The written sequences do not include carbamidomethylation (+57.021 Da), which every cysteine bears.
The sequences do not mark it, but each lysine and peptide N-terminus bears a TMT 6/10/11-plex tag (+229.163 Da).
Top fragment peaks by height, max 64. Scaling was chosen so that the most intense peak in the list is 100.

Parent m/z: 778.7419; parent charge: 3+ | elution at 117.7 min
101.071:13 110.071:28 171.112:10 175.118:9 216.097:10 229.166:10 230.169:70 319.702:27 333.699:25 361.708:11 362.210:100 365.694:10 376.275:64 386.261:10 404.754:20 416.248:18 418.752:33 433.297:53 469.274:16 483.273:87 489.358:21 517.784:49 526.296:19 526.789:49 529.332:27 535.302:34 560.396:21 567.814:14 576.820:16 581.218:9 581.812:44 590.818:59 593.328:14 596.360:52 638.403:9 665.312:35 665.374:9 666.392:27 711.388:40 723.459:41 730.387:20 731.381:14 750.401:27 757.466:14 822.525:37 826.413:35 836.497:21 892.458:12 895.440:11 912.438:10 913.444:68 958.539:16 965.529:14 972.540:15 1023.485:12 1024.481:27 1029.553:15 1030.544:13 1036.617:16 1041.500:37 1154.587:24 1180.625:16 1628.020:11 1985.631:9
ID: WLHGLESQIQSDDYGK
Posterior probability: 0.99
Modified residues: only the fixed ones; Explained intensity: 65%; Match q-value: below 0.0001; Species: Felis catus; Measured neutral mass: 2333.204 Da
Explained peaks: 376.275 -> y1, 433.297 -> y2, 596.360 -> y3, 711.388 -> y4, 826.413 -> y5, 913.444 -> y6, 1041.500 -> y7, 1154.587 -> y8, 416.248 -> b1, 529.332 -> b2, 666.392 -> b3, 333.699 -> b3 2+, 362.210 -> b4 2+, 836.497 -> b5, 418.752 -> b5 2+, 483.273 -> b6 2+, 526.789 -> b7 2+, 1180.625 -> b8, 590.818 -> b8 2+, 895.440 -> y6-H2O, 1023.485 -> y7-H2O, 1024.481 -> y7-NH3, 517.784 -> b7-H2O 2+, 581.812 -> b8-H2O 2+, 171.112 -> internal GL, 216.097 -> internal SQ, 101.071 -> Imm-Q, 110.071 -> Imm-H, 230.169 -> cleaved tag

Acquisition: The origin of the sample is Felis catus. Recorded for this sample: material: kidney cortex. Digestion of the proteins employed trypsin. Spectrometer: Orbitrap Fusion Lumos.